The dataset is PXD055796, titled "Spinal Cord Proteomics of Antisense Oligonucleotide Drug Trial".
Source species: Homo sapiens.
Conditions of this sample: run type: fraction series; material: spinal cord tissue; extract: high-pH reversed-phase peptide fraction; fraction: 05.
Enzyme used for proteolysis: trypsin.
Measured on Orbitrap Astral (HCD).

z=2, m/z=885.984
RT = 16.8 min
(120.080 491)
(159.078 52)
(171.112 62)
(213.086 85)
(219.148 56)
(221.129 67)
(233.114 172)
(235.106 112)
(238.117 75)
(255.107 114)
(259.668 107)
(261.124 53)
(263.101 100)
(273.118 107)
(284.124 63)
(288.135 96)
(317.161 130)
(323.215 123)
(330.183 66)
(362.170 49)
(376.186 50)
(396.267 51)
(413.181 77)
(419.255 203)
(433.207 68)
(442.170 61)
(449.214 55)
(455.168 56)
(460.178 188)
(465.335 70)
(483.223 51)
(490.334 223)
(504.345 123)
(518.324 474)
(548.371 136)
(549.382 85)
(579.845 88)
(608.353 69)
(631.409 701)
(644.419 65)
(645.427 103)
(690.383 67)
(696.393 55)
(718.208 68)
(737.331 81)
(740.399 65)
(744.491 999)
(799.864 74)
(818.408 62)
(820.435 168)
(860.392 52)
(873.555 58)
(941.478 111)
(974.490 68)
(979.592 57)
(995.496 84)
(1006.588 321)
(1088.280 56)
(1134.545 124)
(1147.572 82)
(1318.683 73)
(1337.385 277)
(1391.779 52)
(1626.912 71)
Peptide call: [TMTpro]-NVLIFDLGGGTFDV, probability 0.99
Chemical formula: C76[13C]7H128N16[15N]2O24
Monoisotopic mass: 1769.9524 Da
Matched intensity: 52%
Neutral mass: 1769.953 Da
Order taken from the database: F5-D6, L7-T11, D13-V14
Fragment matches: 120.080 is immonium F; 159.078 is int. GT; 171.112 is int. LG; 233.114 is y2; 235.106 is int. FD-CO; 263.101 is int. FD; 273.118 is int. GGGT; 362.170 is y3-H2O; 376.186 is int. IFD; 419.255 is b1; 433.207 is int. FDLG; 490.334 is a2; 518.324 is b2; 631.409 is b3; 744.491 is b4; 873.555 is b5-H2O; 1006.588 is b6; 1391.779 is b11